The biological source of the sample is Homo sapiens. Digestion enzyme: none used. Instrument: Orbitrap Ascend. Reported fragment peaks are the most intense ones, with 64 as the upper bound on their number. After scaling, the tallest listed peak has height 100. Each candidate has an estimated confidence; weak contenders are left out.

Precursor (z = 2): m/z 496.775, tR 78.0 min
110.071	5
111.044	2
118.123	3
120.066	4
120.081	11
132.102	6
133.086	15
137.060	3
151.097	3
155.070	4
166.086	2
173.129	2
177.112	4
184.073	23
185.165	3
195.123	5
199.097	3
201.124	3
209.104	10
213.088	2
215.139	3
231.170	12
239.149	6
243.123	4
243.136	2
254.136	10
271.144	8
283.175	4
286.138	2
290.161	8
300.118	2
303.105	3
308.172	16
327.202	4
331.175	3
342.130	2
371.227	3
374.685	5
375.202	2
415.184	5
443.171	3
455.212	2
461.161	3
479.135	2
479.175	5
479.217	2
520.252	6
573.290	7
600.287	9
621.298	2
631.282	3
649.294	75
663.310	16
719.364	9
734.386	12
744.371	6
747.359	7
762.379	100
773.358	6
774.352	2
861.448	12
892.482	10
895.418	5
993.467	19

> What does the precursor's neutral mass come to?
991.535 Da [(m/z − 1.00728) × 2].

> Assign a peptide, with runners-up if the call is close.
HAVPDELVL
How sure: 0.99

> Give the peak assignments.
762.379 -> b7; 649.294 -> b6; 308.172 -> b3; 231.170 -> y2; 861.448 -> b8; 734.386 -> a7; 209.104 -> b2; 290.161 -> b3-18; 520.252 -> b5; 132.102 -> y1; 744.371 -> b7-18; 110.071 -> imm. H; 631.282 -> b6-18; 215.139 -> internal EL-28; 621.298 -> a6; 342.130 -> internal PDE; 213.088 -> internal PD; 243.136 -> internal EL; 455.212 -> internal PDEL